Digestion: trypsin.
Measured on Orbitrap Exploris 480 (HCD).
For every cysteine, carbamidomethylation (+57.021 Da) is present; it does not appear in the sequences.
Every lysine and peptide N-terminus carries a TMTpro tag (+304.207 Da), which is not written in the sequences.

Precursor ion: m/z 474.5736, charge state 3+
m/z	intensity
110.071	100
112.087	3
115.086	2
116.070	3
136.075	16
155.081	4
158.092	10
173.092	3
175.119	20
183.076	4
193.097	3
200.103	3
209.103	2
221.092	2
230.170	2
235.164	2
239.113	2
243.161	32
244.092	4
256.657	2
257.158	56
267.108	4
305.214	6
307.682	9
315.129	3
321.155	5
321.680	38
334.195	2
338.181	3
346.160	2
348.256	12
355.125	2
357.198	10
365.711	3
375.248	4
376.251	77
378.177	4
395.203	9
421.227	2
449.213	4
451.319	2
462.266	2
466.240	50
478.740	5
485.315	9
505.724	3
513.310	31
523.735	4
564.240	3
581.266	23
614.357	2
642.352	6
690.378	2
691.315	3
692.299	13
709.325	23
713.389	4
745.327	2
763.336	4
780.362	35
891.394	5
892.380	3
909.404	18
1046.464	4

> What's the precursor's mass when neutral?
The expression (m/z − 1.00728) × 3 evaluates to 1420.699 Da.

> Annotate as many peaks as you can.
110.07 = immonium H, 112.09 = immonium R-NH3, 136.08 = immonium Y, 158.09 = y1-NH3, 175.12 = y1, 193.10 = GY-CO internal, 200.10 = AQ internal, 221.09 = GY internal, 239.11 = HE-CO internal, 244.09 = QD internal, 257.16 = b2^2, 267.11 = HE internal, 305.21 = tag ion, 315.13 = AQD internal, 321.16 = y2-NH3, 321.68 = b3^2, 338.18 = y2, 346.16 = y6-H2O^2, 348.26 = a1, 357.20 = b4^2, 376.25 = b1, 378.18 = y3-NH3, 395.20 = y3, 421.23 = b5^2, 449.21 = y4-NH3, 466.24 = y4, 478.74 = b6^2, 485.32 = a2, 513.31 = b2, 523.74 = y9^2, 564.24 = y5-NH3, 581.27 = y5, 614.36 = a3, 642.35 = b3, 691.32 = y6-H2O, 692.30 = y6-NH3, 709.33 = y6, 713.39 = b4, 763.34 = y7-NH3, 780.36 = y7, 891.39 = y8-H2O, 892.38 = y8-NH3, 909.40 = y8, 1046.46 = y9

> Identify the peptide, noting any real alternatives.
- AHEAQDAGYR (99%)

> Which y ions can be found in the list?
y1, y2, y3, y4, y5, y6, y7, y8 and y9.

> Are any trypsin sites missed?
The peptide contains none.